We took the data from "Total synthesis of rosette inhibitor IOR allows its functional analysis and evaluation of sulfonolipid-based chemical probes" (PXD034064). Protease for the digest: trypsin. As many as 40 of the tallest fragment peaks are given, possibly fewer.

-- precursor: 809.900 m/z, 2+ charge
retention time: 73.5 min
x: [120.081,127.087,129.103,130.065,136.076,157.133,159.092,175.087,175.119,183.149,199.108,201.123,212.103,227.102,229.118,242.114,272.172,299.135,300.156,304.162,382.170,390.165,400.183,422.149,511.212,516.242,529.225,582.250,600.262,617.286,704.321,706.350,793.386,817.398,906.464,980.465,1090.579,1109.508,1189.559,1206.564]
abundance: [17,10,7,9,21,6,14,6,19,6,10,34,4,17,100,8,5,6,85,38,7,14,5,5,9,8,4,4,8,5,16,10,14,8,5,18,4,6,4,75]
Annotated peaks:
mz,ion
136.08,imm. Y
175.12,y1+
199.11,internal TP
201.12,a2+
227.10,internal PE
229.12,b2+
300.16,b3+
304.16,y2+
390.17,internal PEY
516.24,y4+
600.26,y5-NH3+
617.29,y5+
704.32,y6+
817.40,y7+
980.47,y8+
1109.51,y9+
1206.56,y10+
Peptide call: DLAIPEYLSTPDER, firm
Mods: none; Explained intensity: 74%; Cleavages seen: 11 of 13; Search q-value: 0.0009; Source protein: Dynein heavy chain, cytoplasmic (PTSG_06350, F2UCN3); Position in protein: 3475-3488; Species: Salpingoeca rosetta; Measured neutral mass: 1617.785 Da; Order not shown by the fragments: D1-L2, P11-D12